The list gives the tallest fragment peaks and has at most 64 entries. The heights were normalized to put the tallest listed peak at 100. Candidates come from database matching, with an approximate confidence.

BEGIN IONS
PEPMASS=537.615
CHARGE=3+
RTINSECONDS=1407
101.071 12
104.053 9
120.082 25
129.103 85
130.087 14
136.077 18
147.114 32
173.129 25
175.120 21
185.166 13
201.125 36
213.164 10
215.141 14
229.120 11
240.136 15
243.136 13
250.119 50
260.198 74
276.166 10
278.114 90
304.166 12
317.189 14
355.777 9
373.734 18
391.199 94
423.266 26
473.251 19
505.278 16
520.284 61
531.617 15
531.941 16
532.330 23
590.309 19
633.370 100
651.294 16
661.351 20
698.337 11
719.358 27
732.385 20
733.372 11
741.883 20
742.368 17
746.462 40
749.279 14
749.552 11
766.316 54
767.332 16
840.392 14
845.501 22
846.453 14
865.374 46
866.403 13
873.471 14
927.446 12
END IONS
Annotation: y1 (147.114), y4 (532.330), y5 (633.370), y5(2+) (317.189), y6 (746.462), y6(2+) (373.734), y7(2+) (423.266), y12(2+) (741.883), b2 (276.166), b3 (391.199), b5 (651.294), b6 (766.316), b7 (865.374), y1-18 (129.103), y1-17 (130.087), b6-17 (749.279), parent-18(3+) (531.617), parent-17(3+) (531.941), imm(Q) (101.071), imm(M) (104.053), imm(F) (120.082)
Potential peptides:
#1 KFDEMDVLTQTRK - 99%
Modified residues: none
Calculated monoisotopic mass: 1609.8134 Da
Matched intensity: 48%
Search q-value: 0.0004
Source protein: Antitoxin (SAMN02745219_03488, A0A1M6MNP8)
Location: 50-62
Precursor neutral mass: 1609.823 Da
Order taken from the database: E4-M5, Q10-R12

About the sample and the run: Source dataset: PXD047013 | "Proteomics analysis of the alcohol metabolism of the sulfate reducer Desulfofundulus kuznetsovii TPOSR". The sample originates from Desulfofundulus sp. TPOSR. The sample: strain: TPOSR (DSM 110707); genome: GCF_011393055.1; material: cells; treatment: lactate (20 mM) as electron donor; time: mid-exponential phase. The protease here was trypsin. Instrument: Orbitrap Exploris 480; fragmentation: HCD.